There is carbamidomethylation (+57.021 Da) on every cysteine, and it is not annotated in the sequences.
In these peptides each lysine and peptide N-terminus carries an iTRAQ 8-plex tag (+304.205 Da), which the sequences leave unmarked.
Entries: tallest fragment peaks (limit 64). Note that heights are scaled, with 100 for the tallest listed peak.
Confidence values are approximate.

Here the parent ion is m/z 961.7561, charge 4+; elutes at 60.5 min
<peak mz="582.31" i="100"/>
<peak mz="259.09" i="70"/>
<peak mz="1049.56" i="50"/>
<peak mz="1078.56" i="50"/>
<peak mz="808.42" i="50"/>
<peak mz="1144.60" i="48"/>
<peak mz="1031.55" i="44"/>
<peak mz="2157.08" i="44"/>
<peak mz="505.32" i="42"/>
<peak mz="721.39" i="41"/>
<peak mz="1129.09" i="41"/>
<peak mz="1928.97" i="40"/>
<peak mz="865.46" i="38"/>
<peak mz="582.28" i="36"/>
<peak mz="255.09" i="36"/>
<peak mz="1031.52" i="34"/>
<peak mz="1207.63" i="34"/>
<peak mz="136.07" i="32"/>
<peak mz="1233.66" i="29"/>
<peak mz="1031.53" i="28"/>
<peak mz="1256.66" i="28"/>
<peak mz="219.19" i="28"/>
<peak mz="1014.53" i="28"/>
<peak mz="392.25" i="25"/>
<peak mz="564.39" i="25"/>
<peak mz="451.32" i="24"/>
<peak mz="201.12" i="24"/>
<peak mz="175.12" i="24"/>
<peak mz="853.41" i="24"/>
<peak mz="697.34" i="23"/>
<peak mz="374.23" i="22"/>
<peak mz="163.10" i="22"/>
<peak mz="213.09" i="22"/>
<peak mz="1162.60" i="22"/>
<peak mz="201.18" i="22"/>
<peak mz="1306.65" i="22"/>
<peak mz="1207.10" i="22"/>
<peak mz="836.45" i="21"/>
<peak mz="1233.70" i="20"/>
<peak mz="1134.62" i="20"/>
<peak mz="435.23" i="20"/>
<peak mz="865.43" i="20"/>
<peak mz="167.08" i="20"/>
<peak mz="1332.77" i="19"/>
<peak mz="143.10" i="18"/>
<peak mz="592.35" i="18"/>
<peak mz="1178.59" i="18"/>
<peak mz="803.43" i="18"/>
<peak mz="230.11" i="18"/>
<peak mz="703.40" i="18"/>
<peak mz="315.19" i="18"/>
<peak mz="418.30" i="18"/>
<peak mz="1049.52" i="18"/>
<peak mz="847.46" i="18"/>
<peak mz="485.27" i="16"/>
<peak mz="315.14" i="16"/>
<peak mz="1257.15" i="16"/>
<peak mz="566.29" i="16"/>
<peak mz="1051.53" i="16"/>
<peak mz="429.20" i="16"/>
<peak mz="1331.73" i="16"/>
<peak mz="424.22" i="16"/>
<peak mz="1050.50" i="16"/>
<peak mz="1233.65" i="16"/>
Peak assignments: 175.12 [y1 +R], 435.23 [y3 +PY], 582.31 [y4 +F], 697.34 [y5 +D], 1928.97 [y16], 1014.53 [y17++ +V], 1078.56 [y19++ +GA], 1129.09 [y20++ +T], 1178.59 [y21++ +V], 1207.10 [y22++ +G], 1256.66 [y23++ +V], 392.25 [b1 +S], 505.32 [b2 +L], 592.35 [b3 +S], 721.39 [b4 +E], 808.42 [b5 +S], 865.46 [b6 +G], 1049.56 [b8 +PS], 1233.66 [b10 +IA], 703.40 [b4-H2O], 847.46 [b6-H2O], 1031.53 [b8-H2O], 1144.60 [b9-H2O], 201.12 [int LS], 136.07 [imm Y]
Sequence: SLSESGPSIAVVGVTGAVGQEFLSVLSDRDFPYR (secure)
Modified residues: only the fixed ones
Theoretical neutral mass: 3842.9997 Da
Error: -1.2 ppm
Share of listed intensity explained: 48%
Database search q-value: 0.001
Precursor neutral mass: 3842.995 Da
Peptide ends: one end was not made by the enzyme
Order taken from the database: P7-S8, I9-A10, G16-A17, G19-R29, P32-Y33

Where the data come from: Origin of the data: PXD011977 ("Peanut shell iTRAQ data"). The sample was obtained from Arachis hypogaea. Conditions of this sample: run type: fraction series; material: shell; extract: high-pH reversed-phase peptide fraction; itraq channels: mixed treatment conditions. Enzymatic digestion was performed using trypsin. Instrument for these spectra: TripleTOF 5600.